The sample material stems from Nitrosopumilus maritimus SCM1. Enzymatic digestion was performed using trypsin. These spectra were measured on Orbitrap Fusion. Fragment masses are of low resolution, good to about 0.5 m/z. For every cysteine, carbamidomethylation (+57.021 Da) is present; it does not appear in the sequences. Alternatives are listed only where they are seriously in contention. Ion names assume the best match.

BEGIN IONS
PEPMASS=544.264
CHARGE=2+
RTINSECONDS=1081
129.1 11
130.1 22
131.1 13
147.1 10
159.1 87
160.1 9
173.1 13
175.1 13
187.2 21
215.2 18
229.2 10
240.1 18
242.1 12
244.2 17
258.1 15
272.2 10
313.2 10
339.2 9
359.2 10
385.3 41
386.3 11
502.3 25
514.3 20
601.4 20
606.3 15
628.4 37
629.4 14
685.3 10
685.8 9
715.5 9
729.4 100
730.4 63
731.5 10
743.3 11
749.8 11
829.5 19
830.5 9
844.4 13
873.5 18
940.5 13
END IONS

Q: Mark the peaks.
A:
y1 +R: 175.1
y3 +PL: 385.3
y4 +E: 514.3
y5 +N: 628.4
y6 +T: 729.4
b2 +DG: 173.1
b3 +W: 359.2
b6-H2O: 685.3
immonium W: 159.1
y3 isotope: 386.3
y5 isotope: 629.4

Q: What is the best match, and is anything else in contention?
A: DGWTNEPLR (high)

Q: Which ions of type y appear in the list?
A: y1, y3, y4, y5 and y6.

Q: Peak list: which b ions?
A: b2 and b3.